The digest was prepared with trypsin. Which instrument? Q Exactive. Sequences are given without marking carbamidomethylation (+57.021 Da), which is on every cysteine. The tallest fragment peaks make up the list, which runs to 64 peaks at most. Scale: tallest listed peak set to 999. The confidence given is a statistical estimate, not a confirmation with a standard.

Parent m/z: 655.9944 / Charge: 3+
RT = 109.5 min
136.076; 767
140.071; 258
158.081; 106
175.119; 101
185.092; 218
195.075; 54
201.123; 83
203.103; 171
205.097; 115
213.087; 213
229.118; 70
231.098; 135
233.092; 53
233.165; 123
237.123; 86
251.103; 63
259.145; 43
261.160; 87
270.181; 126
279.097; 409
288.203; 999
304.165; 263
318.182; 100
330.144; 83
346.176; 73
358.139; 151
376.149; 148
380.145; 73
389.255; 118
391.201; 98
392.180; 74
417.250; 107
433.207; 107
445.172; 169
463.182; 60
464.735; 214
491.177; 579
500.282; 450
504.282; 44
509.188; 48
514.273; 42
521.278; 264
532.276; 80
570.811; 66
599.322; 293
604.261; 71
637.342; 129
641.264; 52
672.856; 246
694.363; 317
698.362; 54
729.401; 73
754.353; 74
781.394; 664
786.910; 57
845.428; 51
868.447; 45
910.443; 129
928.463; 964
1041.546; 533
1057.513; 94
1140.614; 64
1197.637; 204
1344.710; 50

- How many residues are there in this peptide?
  17 residues in total.

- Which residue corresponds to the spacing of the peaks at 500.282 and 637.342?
  gap=137.060; residue=histidine (H); residue mass=137.059

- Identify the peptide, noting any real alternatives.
  ETYDLFGVIFSGHPDLR
Conf.: confident

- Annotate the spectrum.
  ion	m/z
immonium Y	136.076
y1	175.119
int DL-CO	201.123
a2	203.103
int FG	205.097
b2-H2O	213.087
int DL	229.118
b2	231.098
int LF-CO	233.165
int YD-CO	251.103
int LF	261.160
int GVI	270.181
int YD	279.097
y2	288.203
int FGV	304.165
int LFG	318.182
b3-H2O	376.149
int TYD	380.145
y7++	391.201
int YDL	392.180
int LFGV	417.250
int DLFG	433.207
y8++	464.735
b4-H2O	491.177
y4	500.282
b4	509.188
y9++	521.278
y10++	570.811
y11++	599.322
b5-H2O	604.261
y5	637.342
y12++	672.856
y6	694.363
y13++	729.401
y7	781.394
y14++	786.910
y15++	868.447
y8	928.463
y9	1041.546
y10	1140.614
y11	1197.637
y12	1344.710

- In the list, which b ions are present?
  b2 and b4.

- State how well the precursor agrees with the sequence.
  -0.9 ppm, based on a calculated m/z of 655.9950.

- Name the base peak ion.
  At m/z 288.203 the ion is y2, which denotes the last 2 residues (LR), charge 1+.

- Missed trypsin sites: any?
  Count: 0.